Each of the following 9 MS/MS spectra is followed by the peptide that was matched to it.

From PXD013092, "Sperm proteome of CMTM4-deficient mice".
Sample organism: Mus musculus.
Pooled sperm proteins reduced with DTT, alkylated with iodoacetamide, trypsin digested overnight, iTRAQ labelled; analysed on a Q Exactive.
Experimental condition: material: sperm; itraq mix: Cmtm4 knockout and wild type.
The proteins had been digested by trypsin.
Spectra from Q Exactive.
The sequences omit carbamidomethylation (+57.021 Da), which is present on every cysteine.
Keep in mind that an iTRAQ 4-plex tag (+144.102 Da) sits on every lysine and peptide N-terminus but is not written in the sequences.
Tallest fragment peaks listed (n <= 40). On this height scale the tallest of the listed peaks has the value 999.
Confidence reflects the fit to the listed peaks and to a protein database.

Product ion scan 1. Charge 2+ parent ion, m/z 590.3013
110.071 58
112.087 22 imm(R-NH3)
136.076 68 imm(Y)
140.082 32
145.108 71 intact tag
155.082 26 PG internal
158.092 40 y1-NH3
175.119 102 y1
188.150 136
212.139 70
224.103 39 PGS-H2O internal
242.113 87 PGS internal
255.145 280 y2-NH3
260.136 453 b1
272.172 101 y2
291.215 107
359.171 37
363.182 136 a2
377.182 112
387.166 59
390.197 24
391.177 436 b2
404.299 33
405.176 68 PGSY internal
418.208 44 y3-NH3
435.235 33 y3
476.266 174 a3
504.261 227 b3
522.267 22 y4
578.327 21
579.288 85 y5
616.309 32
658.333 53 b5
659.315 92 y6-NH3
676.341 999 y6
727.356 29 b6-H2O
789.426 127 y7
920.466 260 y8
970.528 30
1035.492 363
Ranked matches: {"DMLPGSYPR": "99%"}
Calculated monoisotopic mass: 1178.5876 Da | Cleavages seen: 8 of 8 | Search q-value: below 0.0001

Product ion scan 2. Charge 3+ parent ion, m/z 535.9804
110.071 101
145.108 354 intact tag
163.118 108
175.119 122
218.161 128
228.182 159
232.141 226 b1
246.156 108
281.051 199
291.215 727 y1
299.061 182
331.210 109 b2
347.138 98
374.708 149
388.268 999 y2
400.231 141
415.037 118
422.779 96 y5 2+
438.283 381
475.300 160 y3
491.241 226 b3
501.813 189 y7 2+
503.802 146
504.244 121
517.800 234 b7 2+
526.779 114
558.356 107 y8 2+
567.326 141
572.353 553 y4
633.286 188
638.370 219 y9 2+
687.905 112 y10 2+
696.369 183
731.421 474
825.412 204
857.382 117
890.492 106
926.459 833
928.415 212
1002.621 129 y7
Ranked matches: {"SVCIGTKPSPK": "99%"}
Calculated monoisotopic mass: 1604.9285 Da | Cleavages seen: 9 of 10 | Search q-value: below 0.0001

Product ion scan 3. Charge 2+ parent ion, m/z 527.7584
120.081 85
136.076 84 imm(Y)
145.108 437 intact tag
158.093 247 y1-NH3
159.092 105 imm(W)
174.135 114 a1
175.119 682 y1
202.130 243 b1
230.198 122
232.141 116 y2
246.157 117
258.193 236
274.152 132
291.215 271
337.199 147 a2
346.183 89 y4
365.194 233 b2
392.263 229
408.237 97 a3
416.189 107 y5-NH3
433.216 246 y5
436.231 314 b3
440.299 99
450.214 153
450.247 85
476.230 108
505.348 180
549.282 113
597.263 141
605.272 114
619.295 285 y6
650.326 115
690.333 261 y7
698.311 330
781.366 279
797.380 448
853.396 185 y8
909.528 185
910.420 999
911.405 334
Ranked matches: {"GYAWSGGGR": "90%"}
Calculated monoisotopic mass: 1053.5114 Da | Cleavages seen: 7 of 8 | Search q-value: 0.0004

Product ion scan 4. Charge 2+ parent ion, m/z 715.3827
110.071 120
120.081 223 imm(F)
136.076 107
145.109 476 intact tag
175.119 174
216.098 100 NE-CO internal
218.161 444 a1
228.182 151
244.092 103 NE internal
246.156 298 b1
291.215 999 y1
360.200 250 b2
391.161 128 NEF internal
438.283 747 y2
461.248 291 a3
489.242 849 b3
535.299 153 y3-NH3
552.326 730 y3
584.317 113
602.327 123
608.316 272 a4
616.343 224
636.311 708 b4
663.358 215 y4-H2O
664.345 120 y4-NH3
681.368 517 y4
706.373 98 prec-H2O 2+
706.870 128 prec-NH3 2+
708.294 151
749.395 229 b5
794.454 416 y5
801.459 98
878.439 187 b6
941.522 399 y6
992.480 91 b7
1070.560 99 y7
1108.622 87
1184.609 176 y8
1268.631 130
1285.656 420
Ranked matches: {"TNEFLENFK": "99%"}
Calculated monoisotopic mass: 1428.7493 Da | Cleavages seen: 8 of 8 | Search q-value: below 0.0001

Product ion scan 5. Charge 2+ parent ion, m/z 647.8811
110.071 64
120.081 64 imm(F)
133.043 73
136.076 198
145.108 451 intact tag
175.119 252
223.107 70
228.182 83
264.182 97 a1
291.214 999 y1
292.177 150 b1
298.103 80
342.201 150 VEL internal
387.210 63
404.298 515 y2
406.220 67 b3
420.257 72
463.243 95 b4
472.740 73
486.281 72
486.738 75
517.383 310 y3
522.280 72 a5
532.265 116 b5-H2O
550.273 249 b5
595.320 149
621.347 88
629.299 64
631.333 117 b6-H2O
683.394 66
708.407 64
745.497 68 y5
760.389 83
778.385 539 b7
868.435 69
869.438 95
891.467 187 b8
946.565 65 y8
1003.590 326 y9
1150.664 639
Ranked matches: {"FGGGSVELLK": "99%"}
Calculated monoisotopic mass: 1293.7536 Da | Cleavages seen: 8 of 9 | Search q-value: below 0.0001

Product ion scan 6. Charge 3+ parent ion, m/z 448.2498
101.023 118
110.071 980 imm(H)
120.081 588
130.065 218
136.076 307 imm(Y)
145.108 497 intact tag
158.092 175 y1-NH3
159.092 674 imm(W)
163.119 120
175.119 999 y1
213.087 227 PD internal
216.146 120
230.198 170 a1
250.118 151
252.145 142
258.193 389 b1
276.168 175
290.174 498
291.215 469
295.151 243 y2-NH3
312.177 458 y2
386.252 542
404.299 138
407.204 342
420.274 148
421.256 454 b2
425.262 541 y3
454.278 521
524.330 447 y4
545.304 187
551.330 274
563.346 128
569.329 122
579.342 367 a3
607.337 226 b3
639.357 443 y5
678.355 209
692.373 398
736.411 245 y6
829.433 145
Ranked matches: {"IYWPDVIHR": "99%"}
Calculated monoisotopic mass: 1341.7315 Da | Cleavages seen: 8 of 8 | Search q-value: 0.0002

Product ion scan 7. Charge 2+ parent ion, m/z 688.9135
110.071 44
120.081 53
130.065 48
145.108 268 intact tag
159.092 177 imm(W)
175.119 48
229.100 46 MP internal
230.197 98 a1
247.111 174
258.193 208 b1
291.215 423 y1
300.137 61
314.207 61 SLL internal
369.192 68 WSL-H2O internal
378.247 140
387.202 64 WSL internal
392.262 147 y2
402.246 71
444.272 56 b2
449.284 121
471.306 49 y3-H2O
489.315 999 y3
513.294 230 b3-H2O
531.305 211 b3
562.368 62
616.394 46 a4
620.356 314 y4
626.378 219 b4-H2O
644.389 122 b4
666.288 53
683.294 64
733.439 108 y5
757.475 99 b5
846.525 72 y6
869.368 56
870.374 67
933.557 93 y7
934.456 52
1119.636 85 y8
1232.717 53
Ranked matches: {"LWSLLMPTK": "99%"}
Calculated monoisotopic mass: 1375.8141 Da | Cleavages seen: 8 of 8 | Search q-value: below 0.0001

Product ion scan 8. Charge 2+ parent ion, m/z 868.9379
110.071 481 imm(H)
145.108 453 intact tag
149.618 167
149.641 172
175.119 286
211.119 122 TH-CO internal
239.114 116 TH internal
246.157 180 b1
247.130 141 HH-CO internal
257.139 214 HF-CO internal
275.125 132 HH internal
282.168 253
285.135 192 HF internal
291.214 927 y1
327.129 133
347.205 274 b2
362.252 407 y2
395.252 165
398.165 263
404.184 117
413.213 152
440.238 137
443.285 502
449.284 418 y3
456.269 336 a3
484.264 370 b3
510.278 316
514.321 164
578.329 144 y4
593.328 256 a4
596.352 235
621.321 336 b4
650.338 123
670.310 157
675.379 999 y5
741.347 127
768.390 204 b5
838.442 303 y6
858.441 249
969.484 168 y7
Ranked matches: {"TTHHFMYPESAK": "99%"}
Calculated monoisotopic mass: 1735.8596 Da | Cleavages seen: 11 of 11 | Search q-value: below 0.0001

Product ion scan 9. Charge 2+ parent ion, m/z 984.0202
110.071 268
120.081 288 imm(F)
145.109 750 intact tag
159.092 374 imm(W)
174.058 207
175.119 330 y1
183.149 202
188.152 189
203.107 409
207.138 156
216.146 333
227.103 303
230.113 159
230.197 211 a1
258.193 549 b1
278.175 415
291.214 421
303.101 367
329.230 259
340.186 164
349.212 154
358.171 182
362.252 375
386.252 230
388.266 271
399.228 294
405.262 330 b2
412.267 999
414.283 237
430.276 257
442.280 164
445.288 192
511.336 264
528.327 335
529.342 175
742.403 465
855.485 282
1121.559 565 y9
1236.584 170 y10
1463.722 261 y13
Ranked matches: {"LFVGGLDWSTTQETLR": "90%"}
Calculated monoisotopic mass: 1966.0282 Da | Cleavages seen: 6 of 15 | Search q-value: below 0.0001